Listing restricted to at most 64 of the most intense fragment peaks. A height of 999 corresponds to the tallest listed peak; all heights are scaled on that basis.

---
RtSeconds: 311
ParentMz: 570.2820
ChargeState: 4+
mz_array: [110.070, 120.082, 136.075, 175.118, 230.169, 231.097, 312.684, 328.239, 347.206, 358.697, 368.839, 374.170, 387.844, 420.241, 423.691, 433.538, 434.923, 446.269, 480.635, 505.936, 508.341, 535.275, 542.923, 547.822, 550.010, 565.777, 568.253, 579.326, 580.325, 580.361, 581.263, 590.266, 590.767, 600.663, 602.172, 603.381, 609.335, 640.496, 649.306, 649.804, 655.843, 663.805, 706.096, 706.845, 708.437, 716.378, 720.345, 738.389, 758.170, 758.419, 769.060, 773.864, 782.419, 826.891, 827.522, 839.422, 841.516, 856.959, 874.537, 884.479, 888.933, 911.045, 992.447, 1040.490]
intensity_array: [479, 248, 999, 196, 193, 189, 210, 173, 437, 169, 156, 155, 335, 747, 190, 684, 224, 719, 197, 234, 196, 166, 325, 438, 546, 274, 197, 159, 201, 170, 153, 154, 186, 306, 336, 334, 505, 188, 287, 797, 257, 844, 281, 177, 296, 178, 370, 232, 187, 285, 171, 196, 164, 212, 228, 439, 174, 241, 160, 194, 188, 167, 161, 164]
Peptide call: [TMTpro]-DPDHDHTGFLTEYVATR (99%)
PTMs: a TMTpro tag on the N-terminus | Calculated mass: 2277.0987 Da | Precursor mass error: +0.1 ppm | Matched intensity: 37% | Cleavages seen: 9 of 16 | Order not fixed by the main ion series: P2-G8, A15-T16
Peak identities: y1 +R at 175.118 | y3 +AT at 347.206 | y4 +V at 446.269 | y5 +Y at 609.335 | y6 +E at 738.389 | y7 +T at 839.422 | b1 +[TMTpro]-D at 420.241 | b8^2 at 590.266 | b9^2 +F at 663.805 | b10^2 +L at 720.345 | b8-H2O^2 at 581.263 | prec-H2O^4 at 565.777 | imm. H at 110.070 | imm. F at 120.082 | imm. Y at 136.075 | b8^2 M+1 at 590.767

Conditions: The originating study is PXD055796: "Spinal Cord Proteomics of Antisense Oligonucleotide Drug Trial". This sample is of Homo sapiens origin. Post-mortem spinal cord tissue from C9orf72 ALS patients treated with the antisense oligonucleotide BIIB078, untreated C9orf72 ALS cases and controls was profiled by global proteomics to assess target engagement and proteome changes. Samples were TMT-multiplexed in two batches, each fractionated offline by high-pH reversed-phase chromatography. Experimental condition: run type: fraction series; material: spinal cord tissue; extract: high-pH reversed-phase peptide fraction; fraction: 55. Protein digestion was performed with trypsin. Acquired on Orbitrap Astral with HCD.